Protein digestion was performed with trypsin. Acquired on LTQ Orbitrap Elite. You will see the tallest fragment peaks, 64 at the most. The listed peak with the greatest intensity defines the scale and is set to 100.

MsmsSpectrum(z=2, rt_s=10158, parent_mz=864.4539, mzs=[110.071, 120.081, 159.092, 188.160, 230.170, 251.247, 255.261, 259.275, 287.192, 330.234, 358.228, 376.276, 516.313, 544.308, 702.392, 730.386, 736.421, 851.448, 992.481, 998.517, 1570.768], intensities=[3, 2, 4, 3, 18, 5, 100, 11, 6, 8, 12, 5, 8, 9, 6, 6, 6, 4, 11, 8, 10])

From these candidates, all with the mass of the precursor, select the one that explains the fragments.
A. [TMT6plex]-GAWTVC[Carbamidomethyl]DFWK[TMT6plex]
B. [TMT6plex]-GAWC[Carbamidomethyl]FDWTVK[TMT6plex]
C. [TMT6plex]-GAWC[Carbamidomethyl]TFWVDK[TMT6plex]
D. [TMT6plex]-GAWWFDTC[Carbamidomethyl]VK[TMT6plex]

Option D. The counts of b and y ions that match are 4 for A, 4 for B, 4 for C and 9 for D.

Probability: 0.99
Interpreted peaks:
imm. F	120.08
imm. W	159.09
cleaved tag	230.17
b1	287.19
a2	330.23
b2	358.23
y1	376.28
a3	516.31
b3	544.31
a4	702.39
b4	730.39
y4	736.42
y5	851.45
b6	992.48
y6	998.52